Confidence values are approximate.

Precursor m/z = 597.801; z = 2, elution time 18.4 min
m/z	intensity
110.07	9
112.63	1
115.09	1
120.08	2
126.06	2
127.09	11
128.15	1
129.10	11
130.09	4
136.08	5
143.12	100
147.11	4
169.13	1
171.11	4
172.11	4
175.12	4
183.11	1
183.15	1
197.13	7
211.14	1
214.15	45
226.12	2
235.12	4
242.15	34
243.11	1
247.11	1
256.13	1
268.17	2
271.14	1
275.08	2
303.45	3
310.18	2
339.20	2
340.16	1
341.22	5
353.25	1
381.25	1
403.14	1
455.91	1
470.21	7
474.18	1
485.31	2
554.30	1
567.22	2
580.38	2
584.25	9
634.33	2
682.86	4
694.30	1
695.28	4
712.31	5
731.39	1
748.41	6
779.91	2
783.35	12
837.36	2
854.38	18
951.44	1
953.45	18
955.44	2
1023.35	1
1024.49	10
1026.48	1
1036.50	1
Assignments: y1-H2O = 129.10, y1-NH3 = 130.09, Y immonium = 136.08, a1 = 143.12, y1 = 147.11, b1 = 171.11, a2 = 214.15, b2 = 242.15, internal QN = 243.11, internal AAQ = 271.14, internal NC(cam) = 275.08, y2 = 310.18, b3 = 341.22, internal QNC(cam) = 403.14, y3 = 470.21, internal AQNC(cam) = 474.18, y4-NH3 = 567.22, y4 = 584.25, y5-NH3 = 695.28, y5 = 712.31, y6 = 783.35, y7-NH3 = 837.36, y7 = 854.38, y8 = 953.45, y9 = 1024.49
Call: (cam)-IAVAAQNC(cam)YK
Match confidence: 85%
Also possible: anything else, probability 15%
Modifications: carbamidomethylation on the N-terminus and carbamidomethylation on C8
Elemental formula: C51H83N15O16S
Theoretical neutral mass: 1193.5863 Da
Share of listed intensity explained: 77%
Backbone bonds with an ion: 9 of 9
From protein: Triosephosphate isomerase (TPI1, P60174)
Organism: Homo sapiens
Order not fixed by the main ion series: none

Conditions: Origin (species): Homo sapiens. Recorded for this sample: material: sputum. The proteins underwent trypsin digestion. MS instrument: Q Exactive HF.